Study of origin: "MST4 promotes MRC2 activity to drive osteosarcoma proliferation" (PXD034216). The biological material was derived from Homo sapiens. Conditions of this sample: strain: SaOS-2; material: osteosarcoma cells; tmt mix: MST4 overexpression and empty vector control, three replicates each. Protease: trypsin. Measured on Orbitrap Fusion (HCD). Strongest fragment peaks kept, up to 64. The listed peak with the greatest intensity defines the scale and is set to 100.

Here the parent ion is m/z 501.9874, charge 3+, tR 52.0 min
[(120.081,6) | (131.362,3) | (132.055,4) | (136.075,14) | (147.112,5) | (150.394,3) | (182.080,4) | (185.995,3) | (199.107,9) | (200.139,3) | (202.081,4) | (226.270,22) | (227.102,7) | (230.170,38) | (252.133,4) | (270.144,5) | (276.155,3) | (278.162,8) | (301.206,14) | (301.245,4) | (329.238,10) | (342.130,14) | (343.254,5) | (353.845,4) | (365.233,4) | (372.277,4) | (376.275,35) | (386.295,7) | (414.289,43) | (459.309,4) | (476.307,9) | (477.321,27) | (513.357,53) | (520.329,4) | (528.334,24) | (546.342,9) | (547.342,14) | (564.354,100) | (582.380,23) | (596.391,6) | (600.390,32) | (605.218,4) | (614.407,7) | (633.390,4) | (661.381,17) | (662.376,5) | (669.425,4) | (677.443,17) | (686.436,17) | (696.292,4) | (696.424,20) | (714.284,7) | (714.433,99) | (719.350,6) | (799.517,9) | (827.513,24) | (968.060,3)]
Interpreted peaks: {"376.28": "y1", "477.32": "y2", "564.35": "y3", "677.44": "y4", "301.21": "b1", "414.29": "b2", "513.36": "b3", "600.39": "b4", "714.43": "b5", "827.51": "b6", "459.31": "y2-H2O", "546.34": "y3-H2O", "582.38": "b4-H2O", "696.42": "b5-H2O", "386.30": "a2", "686.44": "a5", "799.52": "a6", "202.08": "int(SN)", "230.17": "tag ion"}
First choice: (+229.16)-ALVSNLISTK(+229.16)
Confidence: 99%
Other candidates: -
PTMs: a TMT 6/10/11-plex tag on the N-terminus and a TMT 6/10/11-plex tag on K10; Precursor error: -2.3 ppm; Explained intensity: 68%; Protein: Nesprin-2 (SYNE2, Q8WXH0); Residues: 3405-3414; Protein's organism: Homo sapiens